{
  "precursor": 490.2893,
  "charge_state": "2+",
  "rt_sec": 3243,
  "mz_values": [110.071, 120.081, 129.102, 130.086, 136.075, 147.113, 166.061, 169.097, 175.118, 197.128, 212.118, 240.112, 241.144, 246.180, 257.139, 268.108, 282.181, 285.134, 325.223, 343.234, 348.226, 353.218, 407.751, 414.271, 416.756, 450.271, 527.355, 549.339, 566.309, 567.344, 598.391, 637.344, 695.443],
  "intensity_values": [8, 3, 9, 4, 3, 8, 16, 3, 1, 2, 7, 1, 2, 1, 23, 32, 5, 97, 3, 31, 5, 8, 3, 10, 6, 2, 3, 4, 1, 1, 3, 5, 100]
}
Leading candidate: FHPAIAPVK
Chance of being right: 50%
Other contenders: FHPALAPVK, probability 50%
The sequence fits with Ile and with Leu.
Measured neutral mass: 978.564 Da
Matched peaks (best match): {"147.11": "y1", "246.18": "y2", "343.23": "y3", "414.27": "y4", "527.36": "y5", "598.39": "y6", "695.44": "y7", "348.23": "y7^2+", "416.76": "y8^2+", "285.13": "b2", "566.31": "b5", "637.34": "b6", "129.10": "y1-H2O", "130.09": "y1-NH3", "325.22": "y3-H2O", "257.14": "a2", "169.10": "internal PA", "197.13": "internal PV", "282.18": "internal PAI", "353.22": "internal PAIA", "450.27": "internal PAIAP", "549.34": "internal PAIAPV", "110.07": "imm. H", "120.08": "imm. F"}

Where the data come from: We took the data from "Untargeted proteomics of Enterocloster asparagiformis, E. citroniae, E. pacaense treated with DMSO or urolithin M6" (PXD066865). The sample: material: cell lysate; treatment: vehicle (DMSO); time: 4 h. Enzymatic digestion was performed using trypsin. Instrument: Orbitrap Fusion.